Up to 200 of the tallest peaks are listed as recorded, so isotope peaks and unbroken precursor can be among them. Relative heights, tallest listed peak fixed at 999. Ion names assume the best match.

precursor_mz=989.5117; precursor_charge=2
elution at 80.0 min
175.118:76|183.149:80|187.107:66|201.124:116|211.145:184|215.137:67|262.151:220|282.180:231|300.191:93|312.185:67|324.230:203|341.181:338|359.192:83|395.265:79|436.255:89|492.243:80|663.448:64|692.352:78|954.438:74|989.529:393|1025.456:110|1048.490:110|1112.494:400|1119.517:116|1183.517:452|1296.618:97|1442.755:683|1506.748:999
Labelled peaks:
y1: 175.118
y2: 262.151
y4: 492.243
y6: 692.352
y8: 954.438
y9: 1025.456
y10: 1112.494
y11: 1183.517
y12: 1296.618
y14: 1506.748
b2: 201.124
b3: 300.191
y10-CH4SO: 1048.490
y14-CH4SO: 1442.755
b3-H2O: 282.180
int PL-CO: 183.149
int SV: 187.107
int PL: 211.145
int PLL: 324.230
int SVAT: 359.192
int PLLA: 395.265
Hits:
  ISVATPLLASAM[Oxidation]DTVTESR [confident]
Mods: oxidation on M12 | Calculated mass: 1977.0089 Da | Share of listed intensity explained: 80% | Bonds covered: 12 of 18 | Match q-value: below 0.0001 | Measured neutral mass: 1977.009 Da | Residues whose order the peaks leave open: I1-S2, A4-T5, P6-L7, M12-D13, T14-V15, T16-E17

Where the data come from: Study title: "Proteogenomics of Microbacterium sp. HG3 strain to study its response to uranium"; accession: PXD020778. Sample origin: Microbacterium sp. Digestion of the proteins employed trypsin. Note that the instrument was Q Exactive HF.